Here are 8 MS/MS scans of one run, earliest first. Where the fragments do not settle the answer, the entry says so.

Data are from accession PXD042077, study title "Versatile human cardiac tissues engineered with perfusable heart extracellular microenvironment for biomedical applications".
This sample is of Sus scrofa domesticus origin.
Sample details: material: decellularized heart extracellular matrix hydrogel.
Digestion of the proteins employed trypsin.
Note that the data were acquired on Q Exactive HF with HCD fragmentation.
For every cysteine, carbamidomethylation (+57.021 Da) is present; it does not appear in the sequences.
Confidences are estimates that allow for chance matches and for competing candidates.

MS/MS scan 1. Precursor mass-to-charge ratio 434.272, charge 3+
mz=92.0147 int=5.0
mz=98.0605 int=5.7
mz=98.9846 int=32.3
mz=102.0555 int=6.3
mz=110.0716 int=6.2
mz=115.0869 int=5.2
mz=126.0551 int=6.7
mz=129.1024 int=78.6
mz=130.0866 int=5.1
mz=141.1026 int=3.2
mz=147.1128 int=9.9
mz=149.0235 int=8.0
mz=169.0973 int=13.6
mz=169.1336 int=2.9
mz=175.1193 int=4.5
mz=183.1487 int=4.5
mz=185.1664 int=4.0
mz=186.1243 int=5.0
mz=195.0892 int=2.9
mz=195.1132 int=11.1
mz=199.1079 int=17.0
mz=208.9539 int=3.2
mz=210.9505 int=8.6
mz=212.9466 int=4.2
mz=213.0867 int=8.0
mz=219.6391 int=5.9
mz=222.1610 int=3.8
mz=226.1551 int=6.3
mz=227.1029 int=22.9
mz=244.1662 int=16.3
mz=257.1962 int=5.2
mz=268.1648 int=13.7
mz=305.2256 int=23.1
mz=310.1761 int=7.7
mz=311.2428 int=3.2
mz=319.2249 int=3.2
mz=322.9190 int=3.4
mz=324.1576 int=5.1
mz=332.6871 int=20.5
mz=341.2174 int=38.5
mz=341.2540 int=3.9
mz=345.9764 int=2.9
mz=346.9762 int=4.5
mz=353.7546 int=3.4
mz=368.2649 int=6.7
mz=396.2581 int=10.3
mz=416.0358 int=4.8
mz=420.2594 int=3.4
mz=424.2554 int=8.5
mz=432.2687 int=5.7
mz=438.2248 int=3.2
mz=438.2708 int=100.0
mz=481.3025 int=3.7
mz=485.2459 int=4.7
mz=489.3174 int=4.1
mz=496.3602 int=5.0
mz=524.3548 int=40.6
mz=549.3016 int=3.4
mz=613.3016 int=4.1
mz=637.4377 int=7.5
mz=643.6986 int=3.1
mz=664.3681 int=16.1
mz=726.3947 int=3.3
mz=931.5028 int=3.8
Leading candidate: IKKPAVPEPPPK
Confidence in the match: high, 90%
Precursor neutral mass: 1299.794 Da
Assigned peaks: 102.0555 immonium E; 129.1024 y1-H2O; 130.0866 y1-NH3; 147.1128 y1; 219.6391 y4^2+; 226.1551 y2-H2O; 244.1662 y2; 268.1648 int. PAV; 319.2249 b6^2+; 324.1576 int. PEP; 332.6871 y6^2+; 341.2174 y3; 396.2581 int. KPAV; 420.2594 y4-H2O; 432.2687 b8^2+; 438.2708 y4; 549.3016 y5-H2O; 637.4377 b6; 664.3681 y6

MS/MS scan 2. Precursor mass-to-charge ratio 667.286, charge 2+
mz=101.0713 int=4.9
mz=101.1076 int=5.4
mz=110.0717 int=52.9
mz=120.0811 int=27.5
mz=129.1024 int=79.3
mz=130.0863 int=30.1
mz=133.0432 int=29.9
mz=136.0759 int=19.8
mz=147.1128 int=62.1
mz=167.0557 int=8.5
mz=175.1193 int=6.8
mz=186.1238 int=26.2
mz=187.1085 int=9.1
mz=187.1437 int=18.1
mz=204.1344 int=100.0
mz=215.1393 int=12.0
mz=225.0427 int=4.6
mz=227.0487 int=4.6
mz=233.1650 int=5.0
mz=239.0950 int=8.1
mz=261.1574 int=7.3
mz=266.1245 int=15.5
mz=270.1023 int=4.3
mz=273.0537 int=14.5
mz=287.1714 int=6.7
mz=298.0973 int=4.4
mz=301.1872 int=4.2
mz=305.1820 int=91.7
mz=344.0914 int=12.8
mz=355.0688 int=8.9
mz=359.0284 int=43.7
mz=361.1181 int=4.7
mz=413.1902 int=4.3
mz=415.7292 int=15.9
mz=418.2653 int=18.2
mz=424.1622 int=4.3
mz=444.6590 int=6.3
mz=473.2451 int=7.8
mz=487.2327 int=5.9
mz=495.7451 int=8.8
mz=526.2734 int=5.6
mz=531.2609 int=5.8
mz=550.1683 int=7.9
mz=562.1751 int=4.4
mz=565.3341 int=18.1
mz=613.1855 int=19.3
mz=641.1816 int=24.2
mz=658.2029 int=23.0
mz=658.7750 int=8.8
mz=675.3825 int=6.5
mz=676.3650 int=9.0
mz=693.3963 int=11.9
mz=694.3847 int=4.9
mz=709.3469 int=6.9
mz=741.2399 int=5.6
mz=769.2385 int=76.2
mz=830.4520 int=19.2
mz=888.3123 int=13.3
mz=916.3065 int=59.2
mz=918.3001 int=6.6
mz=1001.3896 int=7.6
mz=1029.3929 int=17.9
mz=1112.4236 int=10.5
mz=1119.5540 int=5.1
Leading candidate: unknown
Precursor neutral mass: 1332.557 Da

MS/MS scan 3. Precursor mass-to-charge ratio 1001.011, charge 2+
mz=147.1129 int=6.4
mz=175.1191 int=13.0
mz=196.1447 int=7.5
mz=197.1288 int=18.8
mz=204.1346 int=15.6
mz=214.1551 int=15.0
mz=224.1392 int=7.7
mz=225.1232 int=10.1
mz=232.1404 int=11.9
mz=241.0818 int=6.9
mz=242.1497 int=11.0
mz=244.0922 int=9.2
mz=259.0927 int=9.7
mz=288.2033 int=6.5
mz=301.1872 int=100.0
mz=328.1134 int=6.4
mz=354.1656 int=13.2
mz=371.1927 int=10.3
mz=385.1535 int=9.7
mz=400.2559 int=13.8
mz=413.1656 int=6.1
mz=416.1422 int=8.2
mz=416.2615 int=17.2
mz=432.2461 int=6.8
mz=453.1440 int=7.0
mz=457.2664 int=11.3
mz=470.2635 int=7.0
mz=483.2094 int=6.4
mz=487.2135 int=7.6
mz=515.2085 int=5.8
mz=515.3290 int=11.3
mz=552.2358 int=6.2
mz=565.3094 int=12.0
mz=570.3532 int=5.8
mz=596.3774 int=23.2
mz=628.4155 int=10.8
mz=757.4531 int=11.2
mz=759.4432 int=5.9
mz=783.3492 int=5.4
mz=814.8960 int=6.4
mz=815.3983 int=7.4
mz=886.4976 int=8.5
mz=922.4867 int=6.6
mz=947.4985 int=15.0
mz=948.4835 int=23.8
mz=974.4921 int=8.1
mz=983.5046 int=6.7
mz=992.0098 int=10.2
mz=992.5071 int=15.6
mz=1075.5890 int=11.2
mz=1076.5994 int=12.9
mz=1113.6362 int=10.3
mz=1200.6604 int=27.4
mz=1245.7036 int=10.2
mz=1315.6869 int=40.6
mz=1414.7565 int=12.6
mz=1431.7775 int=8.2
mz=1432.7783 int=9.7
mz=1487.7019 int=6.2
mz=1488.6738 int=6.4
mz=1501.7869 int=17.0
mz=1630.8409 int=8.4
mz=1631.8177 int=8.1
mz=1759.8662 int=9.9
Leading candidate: QLEESVDSLNEELVQLR
Confidence in the match: very high, 99%
Precursor neutral mass: 2000.007 Da
Assigned peaks: 175.1191 y1; 214.1551 a2; 224.1392 b2-H2O; 225.1232 b2-NH3; 241.0818 int. EE-H2O; 242.1497 b2; 259.0927 int. EE; 288.2033 y2; 354.1656 b3-NH3; 371.1927 b3; 416.2615 y3; 470.2635 int. ELVQ; 483.2094 b4-NH3; 515.3290 y4; 628.4155 y5; 757.4531 y6; 783.3492 b7-H2O; 886.4976 y7; 992.0098 parent-H2O^2+; 992.5071 parent-NH3^2+; 1113.6362 y9; 1200.6604 y10; 1315.6869 y11; 1414.7565 y12; 1501.7869 y13; 1630.8409 y14; 1759.8662 y15
Another precursor seems to contribute: DAGDGVFECEYYPVVPGK, charge 2, m/z 1001.45; its peaks: 147.1129 y1; 204.1346 y2; 244.0922 b3; 301.1872 y3; 400.2559 y4; 416.1422 b5; 515.2085 b6; 596.3774 y6; 759.4432 y7

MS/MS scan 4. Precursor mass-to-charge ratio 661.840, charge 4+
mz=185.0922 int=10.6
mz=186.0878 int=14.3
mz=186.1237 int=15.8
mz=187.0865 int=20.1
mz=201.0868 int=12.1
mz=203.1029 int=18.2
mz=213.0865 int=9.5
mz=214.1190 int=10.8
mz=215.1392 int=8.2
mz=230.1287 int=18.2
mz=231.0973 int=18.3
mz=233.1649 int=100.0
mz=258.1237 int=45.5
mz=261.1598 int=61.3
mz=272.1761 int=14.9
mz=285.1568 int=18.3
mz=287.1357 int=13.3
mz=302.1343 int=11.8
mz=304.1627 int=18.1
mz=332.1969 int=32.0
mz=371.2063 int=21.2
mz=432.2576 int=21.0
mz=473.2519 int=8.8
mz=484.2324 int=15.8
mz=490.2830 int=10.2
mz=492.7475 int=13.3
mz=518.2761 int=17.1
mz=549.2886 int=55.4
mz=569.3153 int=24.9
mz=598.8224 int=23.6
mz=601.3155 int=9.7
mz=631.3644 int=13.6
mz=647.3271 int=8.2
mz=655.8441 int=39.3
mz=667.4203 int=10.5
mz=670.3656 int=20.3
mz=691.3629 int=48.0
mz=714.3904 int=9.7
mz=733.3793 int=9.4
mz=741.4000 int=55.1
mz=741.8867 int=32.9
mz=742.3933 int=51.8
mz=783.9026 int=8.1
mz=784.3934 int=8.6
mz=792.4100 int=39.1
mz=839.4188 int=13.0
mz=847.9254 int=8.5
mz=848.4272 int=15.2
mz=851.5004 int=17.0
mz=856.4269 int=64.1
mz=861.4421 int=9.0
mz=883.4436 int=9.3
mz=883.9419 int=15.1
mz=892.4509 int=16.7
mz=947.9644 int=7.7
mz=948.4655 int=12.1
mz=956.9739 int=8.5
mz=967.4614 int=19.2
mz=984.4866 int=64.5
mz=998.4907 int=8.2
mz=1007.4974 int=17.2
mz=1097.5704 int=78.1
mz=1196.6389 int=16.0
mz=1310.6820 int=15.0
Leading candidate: FLAWLTEAETTANVLQDATHKER
Confidence in the match: very high, 99%
Precursor neutral mass: 2643.331 Da
Assigned peaks: 185.0922 int. TT-H2O; 186.0878 int. AN; 186.1237 int. NV-CO; 201.0868 int. EA; 203.1029 int. TT; 213.0865 int. TE-H2O; 214.1190 int. NV; 215.1392 int. LT; 230.1287 int. AW-CO; 231.0973 int. TE; 233.1649 a2; 258.1237 int. AW; 261.1598 b2; 285.1568 int. ANV; 287.1357 y2-NH3; 302.1343 int. TEA; 304.1627 y2; 332.1969 b3; 371.2063 y6^2+; 432.2576 y3; 484.2324 y8-NH3^2+; 490.2830 a4; 492.7475 y8^2+; 518.2761 b4; 549.2886 y9^2+; 569.3153 y4; 598.8224 y10^2+; 631.3644 b5; 647.3271 y11-NH3^2+; 655.8441 y11^2+; 670.3656 y5; 691.3629 y12^2+; 714.3904 b6-H2O; 733.3793 y13-NH3^2+; 741.4000 y6; 741.8867 y13^2+; 742.3933 y13^2+ isotope; 783.9026 y14-NH3^2+; 792.4100 y14^2+; 847.9254 y15-H2O^2+; 848.4272 y15-H2O^2+ isotope; 856.4269 y7; 883.4436 y16-H2O^2+; 883.9419 y16-NH3^2+; 892.4509 y16^2+; 947.9644 y17-H2O^2+; 948.4655 y17-NH3^2+; 956.9739 y17^2+; 967.4614 y8-NH3; 984.4866 y8; 998.4907 y18-H2O^2+; 1007.4974 y18^2+; 1097.5704 y9; 1196.6389 y10; 1310.6820 y11

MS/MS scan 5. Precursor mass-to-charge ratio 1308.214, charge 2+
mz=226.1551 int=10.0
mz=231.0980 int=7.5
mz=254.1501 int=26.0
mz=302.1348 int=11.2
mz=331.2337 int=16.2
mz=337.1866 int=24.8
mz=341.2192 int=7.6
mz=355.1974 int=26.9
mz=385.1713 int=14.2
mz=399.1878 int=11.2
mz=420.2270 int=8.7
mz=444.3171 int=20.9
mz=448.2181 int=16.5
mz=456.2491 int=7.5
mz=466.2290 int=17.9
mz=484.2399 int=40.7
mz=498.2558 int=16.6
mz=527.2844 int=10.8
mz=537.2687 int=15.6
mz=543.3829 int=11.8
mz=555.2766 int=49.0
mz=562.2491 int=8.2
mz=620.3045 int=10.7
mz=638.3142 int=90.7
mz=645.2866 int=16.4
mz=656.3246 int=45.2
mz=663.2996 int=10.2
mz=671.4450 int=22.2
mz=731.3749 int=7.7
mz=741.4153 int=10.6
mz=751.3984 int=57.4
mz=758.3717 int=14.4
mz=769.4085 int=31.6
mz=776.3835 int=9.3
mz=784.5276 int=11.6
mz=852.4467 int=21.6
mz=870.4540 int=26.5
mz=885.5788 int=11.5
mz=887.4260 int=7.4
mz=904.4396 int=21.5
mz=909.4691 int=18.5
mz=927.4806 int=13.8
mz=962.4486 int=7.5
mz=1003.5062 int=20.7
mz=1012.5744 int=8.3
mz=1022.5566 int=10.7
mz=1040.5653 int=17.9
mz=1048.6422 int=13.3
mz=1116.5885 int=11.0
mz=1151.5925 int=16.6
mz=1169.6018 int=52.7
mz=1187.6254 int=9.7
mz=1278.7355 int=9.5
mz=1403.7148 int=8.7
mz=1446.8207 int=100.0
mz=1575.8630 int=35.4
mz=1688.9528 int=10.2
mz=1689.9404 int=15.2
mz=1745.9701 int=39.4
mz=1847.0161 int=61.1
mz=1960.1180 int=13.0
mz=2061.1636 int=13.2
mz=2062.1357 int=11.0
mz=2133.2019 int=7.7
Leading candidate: unidentified
Precursor neutral mass: 2614.413 Da

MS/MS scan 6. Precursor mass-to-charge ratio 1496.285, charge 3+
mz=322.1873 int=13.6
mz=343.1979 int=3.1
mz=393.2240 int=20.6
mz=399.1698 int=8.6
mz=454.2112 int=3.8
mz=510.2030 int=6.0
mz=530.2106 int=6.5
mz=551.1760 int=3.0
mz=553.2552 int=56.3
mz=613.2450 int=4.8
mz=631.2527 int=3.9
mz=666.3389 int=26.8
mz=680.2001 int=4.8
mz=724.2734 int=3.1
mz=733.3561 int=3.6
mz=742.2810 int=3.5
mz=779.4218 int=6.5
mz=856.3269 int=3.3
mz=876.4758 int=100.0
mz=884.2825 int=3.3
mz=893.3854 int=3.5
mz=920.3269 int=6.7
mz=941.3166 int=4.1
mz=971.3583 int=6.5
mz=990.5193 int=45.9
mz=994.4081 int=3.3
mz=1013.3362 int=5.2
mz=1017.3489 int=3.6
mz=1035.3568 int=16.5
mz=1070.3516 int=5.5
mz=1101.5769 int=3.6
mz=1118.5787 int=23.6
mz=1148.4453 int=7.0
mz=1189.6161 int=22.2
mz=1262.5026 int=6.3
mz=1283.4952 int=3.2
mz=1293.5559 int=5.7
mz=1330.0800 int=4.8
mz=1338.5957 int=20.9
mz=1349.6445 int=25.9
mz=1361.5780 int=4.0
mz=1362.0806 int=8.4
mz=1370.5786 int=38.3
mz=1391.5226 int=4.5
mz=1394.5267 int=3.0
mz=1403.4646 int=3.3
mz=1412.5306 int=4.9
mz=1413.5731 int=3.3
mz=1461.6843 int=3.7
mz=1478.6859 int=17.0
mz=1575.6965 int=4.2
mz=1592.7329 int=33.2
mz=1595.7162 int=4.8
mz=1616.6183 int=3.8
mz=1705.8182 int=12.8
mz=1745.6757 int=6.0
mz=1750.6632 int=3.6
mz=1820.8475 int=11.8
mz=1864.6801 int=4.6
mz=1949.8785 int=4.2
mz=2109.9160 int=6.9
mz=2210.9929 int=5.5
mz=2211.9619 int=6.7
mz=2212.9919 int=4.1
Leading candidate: no peptide assigned
Precursor neutral mass: 4485.833 Da

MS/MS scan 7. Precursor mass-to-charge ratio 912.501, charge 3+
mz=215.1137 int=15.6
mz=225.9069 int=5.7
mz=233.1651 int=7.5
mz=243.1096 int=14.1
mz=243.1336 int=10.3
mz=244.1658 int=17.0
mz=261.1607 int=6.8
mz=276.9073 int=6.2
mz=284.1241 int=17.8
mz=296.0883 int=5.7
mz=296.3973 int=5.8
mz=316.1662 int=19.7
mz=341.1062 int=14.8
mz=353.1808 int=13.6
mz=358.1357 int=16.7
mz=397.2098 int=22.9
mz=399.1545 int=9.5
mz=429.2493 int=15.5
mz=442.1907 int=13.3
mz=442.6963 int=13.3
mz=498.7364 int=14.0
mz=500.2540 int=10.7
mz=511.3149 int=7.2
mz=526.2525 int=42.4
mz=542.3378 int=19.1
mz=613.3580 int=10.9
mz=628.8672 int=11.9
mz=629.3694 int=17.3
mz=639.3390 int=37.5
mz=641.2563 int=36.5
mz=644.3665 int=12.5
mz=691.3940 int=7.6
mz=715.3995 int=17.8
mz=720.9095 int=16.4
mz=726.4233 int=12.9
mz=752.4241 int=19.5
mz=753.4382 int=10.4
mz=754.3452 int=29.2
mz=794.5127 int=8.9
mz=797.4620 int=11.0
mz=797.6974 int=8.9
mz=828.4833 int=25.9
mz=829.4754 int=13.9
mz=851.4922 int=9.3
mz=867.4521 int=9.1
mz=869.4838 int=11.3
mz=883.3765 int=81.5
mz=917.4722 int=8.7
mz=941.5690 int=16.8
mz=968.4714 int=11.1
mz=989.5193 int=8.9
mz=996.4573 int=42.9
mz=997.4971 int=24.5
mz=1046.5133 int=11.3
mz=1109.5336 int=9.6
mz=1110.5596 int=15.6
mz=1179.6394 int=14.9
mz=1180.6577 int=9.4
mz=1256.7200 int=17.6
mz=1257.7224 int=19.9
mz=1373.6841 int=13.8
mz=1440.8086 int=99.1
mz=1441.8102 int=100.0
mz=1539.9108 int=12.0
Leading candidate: not identified
Precursor neutral mass: 2734.481 Da

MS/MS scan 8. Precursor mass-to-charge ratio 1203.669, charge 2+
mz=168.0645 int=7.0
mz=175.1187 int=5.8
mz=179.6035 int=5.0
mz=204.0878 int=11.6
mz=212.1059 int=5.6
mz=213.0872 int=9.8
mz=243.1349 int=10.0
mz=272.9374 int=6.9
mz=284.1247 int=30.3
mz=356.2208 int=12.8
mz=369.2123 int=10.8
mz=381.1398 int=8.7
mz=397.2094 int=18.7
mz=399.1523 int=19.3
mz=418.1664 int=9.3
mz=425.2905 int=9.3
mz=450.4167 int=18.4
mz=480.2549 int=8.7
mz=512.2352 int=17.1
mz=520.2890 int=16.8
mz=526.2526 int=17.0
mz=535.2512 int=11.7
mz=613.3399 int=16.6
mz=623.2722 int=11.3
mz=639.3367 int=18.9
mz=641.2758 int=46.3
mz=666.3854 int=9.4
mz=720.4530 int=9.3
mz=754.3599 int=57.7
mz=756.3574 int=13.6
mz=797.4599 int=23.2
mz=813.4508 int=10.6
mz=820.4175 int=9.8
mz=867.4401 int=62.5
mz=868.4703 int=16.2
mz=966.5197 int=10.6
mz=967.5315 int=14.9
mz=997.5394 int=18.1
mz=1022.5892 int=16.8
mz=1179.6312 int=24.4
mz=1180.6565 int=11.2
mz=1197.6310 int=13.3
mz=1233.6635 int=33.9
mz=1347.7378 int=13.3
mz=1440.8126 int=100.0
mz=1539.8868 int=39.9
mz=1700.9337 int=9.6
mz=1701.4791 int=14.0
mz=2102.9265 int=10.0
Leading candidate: no peptide assigned
Precursor neutral mass: 2405.323 Da